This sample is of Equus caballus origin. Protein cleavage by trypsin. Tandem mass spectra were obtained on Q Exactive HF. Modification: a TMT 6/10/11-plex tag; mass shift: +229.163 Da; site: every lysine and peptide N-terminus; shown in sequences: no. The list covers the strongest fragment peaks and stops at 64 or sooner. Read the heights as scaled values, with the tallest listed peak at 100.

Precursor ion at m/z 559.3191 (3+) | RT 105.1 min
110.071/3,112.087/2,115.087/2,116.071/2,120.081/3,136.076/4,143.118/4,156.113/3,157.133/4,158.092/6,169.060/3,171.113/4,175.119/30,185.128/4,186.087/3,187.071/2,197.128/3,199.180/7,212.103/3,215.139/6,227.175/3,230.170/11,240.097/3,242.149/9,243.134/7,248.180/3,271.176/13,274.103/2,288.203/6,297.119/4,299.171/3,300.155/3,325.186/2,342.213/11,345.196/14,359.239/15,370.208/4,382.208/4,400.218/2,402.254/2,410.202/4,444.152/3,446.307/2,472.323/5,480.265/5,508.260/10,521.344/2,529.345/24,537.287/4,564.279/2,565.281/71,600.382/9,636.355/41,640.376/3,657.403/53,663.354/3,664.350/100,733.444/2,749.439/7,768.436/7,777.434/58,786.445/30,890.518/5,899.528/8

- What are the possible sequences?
  DYGVLLEGAGLALR, 99%

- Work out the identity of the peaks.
  664.350 [b4], 565.281 [b3], 777.434 [b5], 657.403 [y7], 636.355 [a4], 786.445 [y8], 175.119 [y1], 529.345 [y5], 359.239 [y3], 345.196 [b1], 271.176 [y2-NH3], 230.170 [intact tag], 342.213 [y3-NH3], 508.260 [b2], 600.382 [y6], 242.149 [internal AGL], 899.528 [y9], 749.439 [a5], 243.134 [internal LE], 199.180 [internal LL-CO], 768.436 [y8-H2O], 158.092 [y1-NH3], 215.139 [internal LE-CO], 288.203 [y2], 480.265 [a2], 890.518 [b6], 472.323 [y4], 136.076 [immonium Y], 143.118 [internal GL-CO], 171.113 [internal GL], 157.133 [internal LA-CO], 185.128 [internal LA], 537.287 [a3], 186.087 [internal GAG], 227.175 [internal LL], 299.171 [internal GAGL], 300.155 [internal LEG], 169.060 [internal EG-H2O], 640.376 [y7-NH3], 112.087 [immonium R-NH3], 187.071 [internal EG]